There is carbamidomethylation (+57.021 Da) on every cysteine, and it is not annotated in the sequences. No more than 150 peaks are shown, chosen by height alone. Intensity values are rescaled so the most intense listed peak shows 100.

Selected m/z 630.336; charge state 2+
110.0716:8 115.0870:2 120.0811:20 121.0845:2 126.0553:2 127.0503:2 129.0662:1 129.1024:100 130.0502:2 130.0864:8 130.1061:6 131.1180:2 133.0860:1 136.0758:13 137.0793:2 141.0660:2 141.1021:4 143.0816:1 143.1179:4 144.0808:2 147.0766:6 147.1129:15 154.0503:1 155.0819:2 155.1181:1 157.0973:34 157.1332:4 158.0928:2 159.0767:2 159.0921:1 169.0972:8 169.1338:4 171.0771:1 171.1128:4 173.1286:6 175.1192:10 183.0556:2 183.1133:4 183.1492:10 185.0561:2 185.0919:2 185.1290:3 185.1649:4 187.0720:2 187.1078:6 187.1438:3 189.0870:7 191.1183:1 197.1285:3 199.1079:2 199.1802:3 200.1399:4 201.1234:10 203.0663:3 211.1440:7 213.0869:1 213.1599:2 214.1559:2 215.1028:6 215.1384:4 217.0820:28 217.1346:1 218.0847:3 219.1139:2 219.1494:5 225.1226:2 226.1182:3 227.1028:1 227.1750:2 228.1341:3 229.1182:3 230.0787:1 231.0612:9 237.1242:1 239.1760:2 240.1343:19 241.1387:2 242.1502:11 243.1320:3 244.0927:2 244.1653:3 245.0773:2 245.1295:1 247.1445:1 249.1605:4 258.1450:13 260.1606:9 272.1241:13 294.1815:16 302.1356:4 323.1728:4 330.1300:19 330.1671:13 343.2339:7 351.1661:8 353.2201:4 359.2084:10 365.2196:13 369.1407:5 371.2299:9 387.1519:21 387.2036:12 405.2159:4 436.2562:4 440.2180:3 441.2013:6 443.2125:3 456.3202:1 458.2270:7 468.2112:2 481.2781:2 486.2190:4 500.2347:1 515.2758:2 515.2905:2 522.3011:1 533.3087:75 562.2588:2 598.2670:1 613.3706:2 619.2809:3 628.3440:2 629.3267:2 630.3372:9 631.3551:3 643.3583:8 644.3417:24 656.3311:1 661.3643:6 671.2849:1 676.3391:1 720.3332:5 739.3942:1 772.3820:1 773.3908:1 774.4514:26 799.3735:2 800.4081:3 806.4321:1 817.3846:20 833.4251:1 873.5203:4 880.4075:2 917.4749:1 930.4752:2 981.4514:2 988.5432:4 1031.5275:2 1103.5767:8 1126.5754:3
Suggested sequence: GVDDVIQPAAFK
Conf.: very strong, 99%
Could also be: none
Chemical formula: C57H90N14O18
Matched intensity: 58%
Cleavages seen: 10 of 11
Peak assignments: y1 = 147.11, y2 = 294.18, y3 = 365.22, y4 = 436.26, y5 = 533.31, y6 = 661.36, y7 = 774.45, y8 = 873.52, y9 = 988.54, y10 = 1103.58, b2 = 157.10, b3 = 272.12, b4 = 387.15, b5 = 486.22, y1-NH3 = 130.09, y6-NH3 = 644.34, b4-H2O = 369.14, b5-H2O = 468.21, a2 = 129.10, a5 = 458.23, p++ = 630.34, int. AA-CO = 115.09, int. PA-CO = 141.10, int. AA = 143.08, int. PA = 169.10, int. VI-CO = 185.16, int. VD-CO = 187.11, int. AF-CO = 191.12, int. DD-CO = 203.07, int. VI = 213.16, int. IQ-CO = 214.16, int. VD = 215.10, int. AF = 219.11, int. QP = 226.12, int. DD = 231.06, int. PAA = 240.13, int. IQ = 242.15, int. VDD = 330.13, int. PAAF = 387.20, int. DDVI = 443.21, imm F = 120.08, imm F isotope = 121.08, a2 isotope = 130.11, int. PAA isotope = 241.14

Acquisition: Species in the dataset: Spodoptera frugiperda and Trichoplusia ni. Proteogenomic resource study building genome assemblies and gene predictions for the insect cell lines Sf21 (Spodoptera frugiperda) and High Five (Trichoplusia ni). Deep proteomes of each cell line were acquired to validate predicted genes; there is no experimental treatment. Experimental condition: strain: Sf21; material: cells; extract: tryptic peptides, high pH reversed-phase prefractionated; method: MaxQuant Andromeda peak list, HCD FTMS. The peptides come from proteins digested with trypsin. Where isotope peaks gave a fragment's charge, it was converted to its singly charged m/z.